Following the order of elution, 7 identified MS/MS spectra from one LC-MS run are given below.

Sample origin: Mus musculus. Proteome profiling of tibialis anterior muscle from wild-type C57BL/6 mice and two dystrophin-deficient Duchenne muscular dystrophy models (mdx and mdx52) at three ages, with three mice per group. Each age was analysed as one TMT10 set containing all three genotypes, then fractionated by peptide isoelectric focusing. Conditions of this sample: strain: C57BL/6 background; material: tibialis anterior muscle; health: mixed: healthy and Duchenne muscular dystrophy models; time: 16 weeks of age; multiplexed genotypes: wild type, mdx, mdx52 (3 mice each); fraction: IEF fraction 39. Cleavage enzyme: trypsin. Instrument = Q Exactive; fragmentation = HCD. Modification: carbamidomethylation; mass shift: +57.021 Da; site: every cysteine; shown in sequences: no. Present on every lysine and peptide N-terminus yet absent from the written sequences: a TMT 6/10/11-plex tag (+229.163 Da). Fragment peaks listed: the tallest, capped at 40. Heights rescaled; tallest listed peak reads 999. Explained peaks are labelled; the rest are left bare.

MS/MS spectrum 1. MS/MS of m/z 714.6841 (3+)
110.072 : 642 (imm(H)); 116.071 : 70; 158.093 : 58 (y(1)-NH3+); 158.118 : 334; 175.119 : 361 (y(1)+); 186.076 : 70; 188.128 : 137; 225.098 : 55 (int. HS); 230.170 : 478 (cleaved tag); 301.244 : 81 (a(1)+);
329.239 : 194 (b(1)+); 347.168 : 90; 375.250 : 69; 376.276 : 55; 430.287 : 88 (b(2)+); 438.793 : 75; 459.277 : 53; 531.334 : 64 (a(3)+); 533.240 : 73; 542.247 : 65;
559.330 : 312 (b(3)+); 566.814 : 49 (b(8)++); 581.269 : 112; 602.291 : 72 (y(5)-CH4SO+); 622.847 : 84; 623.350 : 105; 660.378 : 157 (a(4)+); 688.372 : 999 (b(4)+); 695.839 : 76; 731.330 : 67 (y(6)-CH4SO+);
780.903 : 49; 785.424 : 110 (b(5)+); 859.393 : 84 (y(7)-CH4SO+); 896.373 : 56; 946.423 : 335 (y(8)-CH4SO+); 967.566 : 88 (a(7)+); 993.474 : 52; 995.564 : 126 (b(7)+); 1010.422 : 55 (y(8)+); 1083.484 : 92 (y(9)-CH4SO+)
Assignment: VTEEPPIHSQEQTM[+15.9949]DR
ID confidence: very high
Mods: oxidation on M14 | Formula: C86[13C]4H145N24[15N]O33S | Precursor neutral mass: 2141.030 Da

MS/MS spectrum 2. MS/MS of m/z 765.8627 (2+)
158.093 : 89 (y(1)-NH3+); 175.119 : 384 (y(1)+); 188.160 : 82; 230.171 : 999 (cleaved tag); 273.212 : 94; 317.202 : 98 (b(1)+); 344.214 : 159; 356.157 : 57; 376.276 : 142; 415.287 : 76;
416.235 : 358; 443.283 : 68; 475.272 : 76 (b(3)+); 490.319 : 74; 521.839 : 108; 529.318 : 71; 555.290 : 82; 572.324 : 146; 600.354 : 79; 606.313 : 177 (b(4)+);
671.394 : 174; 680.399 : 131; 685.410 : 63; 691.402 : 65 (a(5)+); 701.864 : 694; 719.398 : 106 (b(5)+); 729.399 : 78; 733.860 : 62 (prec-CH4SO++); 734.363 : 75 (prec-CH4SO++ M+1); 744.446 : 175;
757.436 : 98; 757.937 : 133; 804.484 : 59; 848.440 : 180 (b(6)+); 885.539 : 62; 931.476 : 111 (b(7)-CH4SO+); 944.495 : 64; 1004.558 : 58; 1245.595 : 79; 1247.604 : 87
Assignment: STGMIEM[+15.9949]VM[+15.9949]DR
ID confidence: very high
Mods: oxidation on M7 and oxidation on M9 | Formula: C58[13C]4H108N15[15N]O22S3 | Precursor neutral mass: 1529.711 Da

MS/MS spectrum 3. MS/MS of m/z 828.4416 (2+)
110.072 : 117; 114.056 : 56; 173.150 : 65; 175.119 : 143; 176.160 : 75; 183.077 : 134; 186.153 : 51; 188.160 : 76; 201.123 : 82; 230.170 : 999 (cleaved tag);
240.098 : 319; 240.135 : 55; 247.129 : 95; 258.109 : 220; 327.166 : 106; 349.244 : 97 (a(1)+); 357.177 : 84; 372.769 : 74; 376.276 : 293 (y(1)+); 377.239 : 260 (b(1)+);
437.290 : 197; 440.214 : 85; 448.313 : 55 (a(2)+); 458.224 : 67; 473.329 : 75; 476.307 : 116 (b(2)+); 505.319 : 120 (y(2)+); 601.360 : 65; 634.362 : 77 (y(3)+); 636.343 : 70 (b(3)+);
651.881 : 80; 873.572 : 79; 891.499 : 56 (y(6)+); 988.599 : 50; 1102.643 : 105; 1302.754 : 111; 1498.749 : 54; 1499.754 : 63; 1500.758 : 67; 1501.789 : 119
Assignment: FVCEGTVEEK
ID confidence: very high
Mods: only the fixed ones | Formula: C67[13C]8H120N14[15N]2O23S | Precursor neutral mass: 1654.869 Da

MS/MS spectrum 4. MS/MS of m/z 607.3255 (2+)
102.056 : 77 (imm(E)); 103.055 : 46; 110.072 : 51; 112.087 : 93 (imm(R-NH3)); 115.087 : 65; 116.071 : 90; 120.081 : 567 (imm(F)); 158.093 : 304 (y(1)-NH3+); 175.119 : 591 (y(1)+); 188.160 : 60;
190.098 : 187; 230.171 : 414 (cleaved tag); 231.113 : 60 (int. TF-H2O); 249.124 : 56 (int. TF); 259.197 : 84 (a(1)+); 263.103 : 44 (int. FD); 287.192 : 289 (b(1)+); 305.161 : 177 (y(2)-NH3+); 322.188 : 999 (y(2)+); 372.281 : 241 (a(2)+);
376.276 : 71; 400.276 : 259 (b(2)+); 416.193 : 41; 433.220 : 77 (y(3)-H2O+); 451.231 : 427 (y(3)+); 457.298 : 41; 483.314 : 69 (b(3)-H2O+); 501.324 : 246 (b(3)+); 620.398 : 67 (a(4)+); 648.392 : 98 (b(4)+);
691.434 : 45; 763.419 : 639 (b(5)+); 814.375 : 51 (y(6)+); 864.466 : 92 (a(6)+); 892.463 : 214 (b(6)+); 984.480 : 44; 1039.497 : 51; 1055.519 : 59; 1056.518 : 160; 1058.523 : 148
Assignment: GITFDEFR
ID confidence: very high
Mods: only the fixed ones | Formula: C53[13C]4H85N12[15N]O16 | Precursor neutral mass: 1212.636 Da

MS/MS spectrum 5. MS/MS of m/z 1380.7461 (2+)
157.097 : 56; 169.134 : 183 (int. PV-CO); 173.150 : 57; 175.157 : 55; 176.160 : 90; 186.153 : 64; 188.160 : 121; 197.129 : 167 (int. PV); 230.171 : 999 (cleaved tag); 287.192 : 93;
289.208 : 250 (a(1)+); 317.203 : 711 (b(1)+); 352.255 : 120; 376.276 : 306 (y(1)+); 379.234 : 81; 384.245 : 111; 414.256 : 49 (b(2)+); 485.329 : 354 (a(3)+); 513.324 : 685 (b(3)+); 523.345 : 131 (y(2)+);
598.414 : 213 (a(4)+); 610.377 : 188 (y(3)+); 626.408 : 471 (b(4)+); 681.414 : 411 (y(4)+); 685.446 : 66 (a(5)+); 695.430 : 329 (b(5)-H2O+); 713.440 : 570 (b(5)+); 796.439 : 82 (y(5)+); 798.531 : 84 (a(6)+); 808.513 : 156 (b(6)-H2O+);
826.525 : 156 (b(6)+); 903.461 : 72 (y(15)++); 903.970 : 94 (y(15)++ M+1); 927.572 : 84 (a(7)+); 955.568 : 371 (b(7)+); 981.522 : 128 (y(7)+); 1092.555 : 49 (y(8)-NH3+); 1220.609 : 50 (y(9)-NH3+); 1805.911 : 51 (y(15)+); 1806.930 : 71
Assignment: SPVISIEPPSSTVQQGQDASFK
ID confidence: very high
Mods: only the fixed ones | Formula: C116[13C]8H200N28[15N]2O40 | Precursor neutral mass: 2759.478 Da

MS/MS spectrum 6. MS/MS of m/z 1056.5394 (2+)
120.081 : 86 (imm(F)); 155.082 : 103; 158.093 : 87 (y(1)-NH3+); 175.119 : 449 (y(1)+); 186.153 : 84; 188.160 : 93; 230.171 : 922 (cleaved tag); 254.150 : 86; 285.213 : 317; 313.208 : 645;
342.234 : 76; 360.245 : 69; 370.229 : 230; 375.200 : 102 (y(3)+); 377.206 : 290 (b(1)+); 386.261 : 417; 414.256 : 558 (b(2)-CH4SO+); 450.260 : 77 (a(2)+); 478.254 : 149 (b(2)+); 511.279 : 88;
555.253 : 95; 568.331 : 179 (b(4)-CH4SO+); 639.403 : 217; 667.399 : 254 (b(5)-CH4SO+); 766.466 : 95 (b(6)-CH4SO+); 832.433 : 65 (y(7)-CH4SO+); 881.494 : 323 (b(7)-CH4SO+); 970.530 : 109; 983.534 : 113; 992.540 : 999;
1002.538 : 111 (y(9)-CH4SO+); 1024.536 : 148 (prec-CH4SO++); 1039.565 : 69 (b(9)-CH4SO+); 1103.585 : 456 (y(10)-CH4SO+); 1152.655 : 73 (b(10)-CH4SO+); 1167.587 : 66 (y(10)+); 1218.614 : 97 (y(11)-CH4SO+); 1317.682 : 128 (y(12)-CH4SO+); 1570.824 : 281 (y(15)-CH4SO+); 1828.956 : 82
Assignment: M[+15.9949]TPGVVDTGLFINM[+15.9949]AER
ID confidence: high
Mods: oxidation on M1 and oxidation on M14 | Formula: C88[13C]4H151N22[15N]O29S2 | Precursor neutral mass: 2111.064 Da

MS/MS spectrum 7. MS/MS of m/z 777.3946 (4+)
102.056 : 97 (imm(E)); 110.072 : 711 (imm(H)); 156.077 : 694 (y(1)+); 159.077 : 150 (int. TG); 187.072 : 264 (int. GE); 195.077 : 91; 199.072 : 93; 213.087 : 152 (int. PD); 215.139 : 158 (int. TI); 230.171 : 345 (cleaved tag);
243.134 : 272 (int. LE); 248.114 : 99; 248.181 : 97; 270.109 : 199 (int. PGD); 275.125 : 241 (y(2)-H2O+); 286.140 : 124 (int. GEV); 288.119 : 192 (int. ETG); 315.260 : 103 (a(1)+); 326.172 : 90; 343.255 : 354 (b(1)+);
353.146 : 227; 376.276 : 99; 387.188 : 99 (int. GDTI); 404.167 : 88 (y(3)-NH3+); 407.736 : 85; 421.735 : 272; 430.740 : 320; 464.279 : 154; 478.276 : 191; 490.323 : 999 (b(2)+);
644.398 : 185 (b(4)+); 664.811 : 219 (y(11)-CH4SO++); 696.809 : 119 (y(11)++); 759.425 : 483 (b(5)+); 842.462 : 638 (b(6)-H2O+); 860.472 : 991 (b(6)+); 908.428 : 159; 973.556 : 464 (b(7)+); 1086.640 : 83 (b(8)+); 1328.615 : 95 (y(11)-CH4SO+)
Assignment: IFPGDTILETGEVIPPM[+15.9949]RDFPDQHH
ID confidence: high
Mods: oxidation on M17 | Formula: C137[13C]4H213N34[15N]O42S | Precursor neutral mass: 3105.549 Da